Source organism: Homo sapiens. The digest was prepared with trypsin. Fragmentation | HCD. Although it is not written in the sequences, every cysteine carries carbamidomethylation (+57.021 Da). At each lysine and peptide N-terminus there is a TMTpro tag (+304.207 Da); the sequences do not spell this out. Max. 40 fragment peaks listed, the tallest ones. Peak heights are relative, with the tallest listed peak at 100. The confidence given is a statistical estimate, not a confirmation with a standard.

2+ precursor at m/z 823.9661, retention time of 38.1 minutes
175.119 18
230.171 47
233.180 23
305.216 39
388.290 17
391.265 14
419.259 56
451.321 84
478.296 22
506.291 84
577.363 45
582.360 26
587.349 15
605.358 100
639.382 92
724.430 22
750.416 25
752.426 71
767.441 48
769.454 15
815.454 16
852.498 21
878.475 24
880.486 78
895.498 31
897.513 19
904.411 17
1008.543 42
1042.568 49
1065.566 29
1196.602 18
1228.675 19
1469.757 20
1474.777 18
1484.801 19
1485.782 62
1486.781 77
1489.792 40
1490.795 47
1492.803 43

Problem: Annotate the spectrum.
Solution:
b3	605.36
y3	639.38
b2	506.29
y1	451.32
b5	880.49
b4	752.43
b1	419.26
y6	1042.57
y4	767.44
a3	577.36
b6	1008.54
whole tag	305.22
y5	895.50
b7	1065.57
y2	582.36
y4-NH3	750.42
y5-NH3	878.48
a2	478.30
a4	724.43
y8	1228.68
b8	1196.60
parent-NH3 2+	815.45
b3-H2O	587.35
a1	391.27

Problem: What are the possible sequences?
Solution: NSVFQQGMK
Match confidence: almost certain

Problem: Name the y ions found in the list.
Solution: y1, y2, y3, y4, y5, y6 and y8.

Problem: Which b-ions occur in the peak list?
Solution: b1, b2, b3, b4, b5, b6, b7 and b8.

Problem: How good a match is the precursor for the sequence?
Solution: Calculated m/z 823.9626 implies an error of +4.2 ppm.

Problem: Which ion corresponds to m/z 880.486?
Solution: m/z 880.486 is labelled b5, which refers to the first 5 residues (NSVFQ), charge 1+.